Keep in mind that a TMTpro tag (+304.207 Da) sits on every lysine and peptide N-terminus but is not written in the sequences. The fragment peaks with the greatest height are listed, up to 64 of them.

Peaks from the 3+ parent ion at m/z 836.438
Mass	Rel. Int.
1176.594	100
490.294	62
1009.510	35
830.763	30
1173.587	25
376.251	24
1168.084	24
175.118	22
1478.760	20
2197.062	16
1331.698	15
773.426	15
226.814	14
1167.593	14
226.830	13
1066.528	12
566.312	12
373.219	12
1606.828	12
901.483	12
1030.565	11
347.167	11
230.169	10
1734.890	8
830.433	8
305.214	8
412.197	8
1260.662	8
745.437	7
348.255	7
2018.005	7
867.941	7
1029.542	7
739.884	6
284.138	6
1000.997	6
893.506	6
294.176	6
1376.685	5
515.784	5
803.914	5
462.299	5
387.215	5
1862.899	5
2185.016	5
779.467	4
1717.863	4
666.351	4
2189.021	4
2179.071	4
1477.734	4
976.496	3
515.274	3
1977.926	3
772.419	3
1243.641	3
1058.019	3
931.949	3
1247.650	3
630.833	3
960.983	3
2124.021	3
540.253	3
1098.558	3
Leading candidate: ANPWQQFAETHNKGDR
Match confidence: almost certain
Modified residues: only the fixed ones
Explained intensity: 61%
Bond coverage: 14 of 15
Order not shown by the fragments: G14-D15
Peak identities: 175.12 [y1]; 284.14 [int(PW)]; 305.21 [cleaved tag]; 347.17 [y3]; 348.26 [a1]; 376.25 [b1]; 412.20 [int(PWQ)]; 462.30 [a2]; 490.29 [b2]; 515.78 [y6^2+]; 540.25 [int(PWQQ)]; 566.31 [y7^2+]; 630.83 [y8^2+]; 666.35 [y9^2+]; 739.88 [y10^2+]; 773.43 [b4]; 779.47 [y4]; 803.91 [y11^2+]; 830.43 [precursor-H2O^3+]; 830.76 [precursor-NH3^3+]; 867.94 [y12^2+]; 893.51 [y5]; 901.48 [b5]; 960.98 [y13^2+]; 1001.00 [y14-NH3^2+]; 1009.51 [y14^2+]; 1029.54 [b6]; 1030.57 [y6]; 1058.02 [y15-NH3^2+]; 1066.53 [y15^2+]; 1243.64 [y8-NH3]; 1247.65 [b8]; 1260.66 [y8]; 1331.70 [y9]; 1376.69 [b9]; 1477.73 [b10]; 1478.76 [y10]; 1606.83 [y11]; 1717.86 [y12-NH3]; 1734.89 [y12]; 2018.01 [y14]

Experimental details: The digesting enzyme was trypsin. Note that the instrument was Orbitrap Fusion Lumos.